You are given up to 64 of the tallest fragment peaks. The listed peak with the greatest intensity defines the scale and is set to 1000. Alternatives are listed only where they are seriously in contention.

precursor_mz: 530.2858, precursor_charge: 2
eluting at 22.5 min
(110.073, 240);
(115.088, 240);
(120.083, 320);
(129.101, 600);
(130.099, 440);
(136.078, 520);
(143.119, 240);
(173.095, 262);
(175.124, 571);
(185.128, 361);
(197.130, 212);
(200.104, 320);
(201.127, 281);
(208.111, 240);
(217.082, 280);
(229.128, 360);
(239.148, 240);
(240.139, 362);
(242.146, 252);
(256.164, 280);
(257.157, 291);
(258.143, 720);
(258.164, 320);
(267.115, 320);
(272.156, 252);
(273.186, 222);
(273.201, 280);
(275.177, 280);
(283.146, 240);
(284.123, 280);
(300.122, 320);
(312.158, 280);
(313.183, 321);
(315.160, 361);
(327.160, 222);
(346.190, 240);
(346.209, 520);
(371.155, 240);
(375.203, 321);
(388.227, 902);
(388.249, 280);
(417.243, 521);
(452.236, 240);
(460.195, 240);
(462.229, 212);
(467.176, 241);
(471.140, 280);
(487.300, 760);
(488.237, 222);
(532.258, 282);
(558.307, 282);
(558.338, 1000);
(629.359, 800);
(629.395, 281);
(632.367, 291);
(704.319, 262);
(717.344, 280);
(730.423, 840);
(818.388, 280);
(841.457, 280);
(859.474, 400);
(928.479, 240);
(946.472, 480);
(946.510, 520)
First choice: LSETAAVAAAR (confidence 0.90)
Elemental formula: C44H78N14O16 | Calculated monoisotopic mass: 1058.5720 Da | Error: -14.1 ppm | Backbone bonds with an ion: 6 of 10 | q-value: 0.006 | Source protein: Forkhead-associated domain-containing protein 1 (Fhad1, A6PWD2) | Measured neutral mass: 1058.557 Da | Order taken from the database: T4-A5, A8-R11
Assignments: 558.34 (y6), 388.23 (y4), 730.42 (y8), 487.30 (y5), 946.51 (y10), 859.47 (y9), 229.13 (y2-NH3), 201.13 (b2), 312.16 (b3-H2O), 841.46 (y9-H2O), 928.48 (y10-H2O)

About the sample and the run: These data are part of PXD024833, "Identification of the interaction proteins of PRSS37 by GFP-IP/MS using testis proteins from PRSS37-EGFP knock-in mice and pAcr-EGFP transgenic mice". Sample: Mus musculus. Sample conditions: material: testis; genotype: pAcr-EGFP transgenic; extract: anti-GFP immunoprecipitation. The proteins underwent trypsin digestion. Measurements were performed with TripleTOF 5600 as the instrument.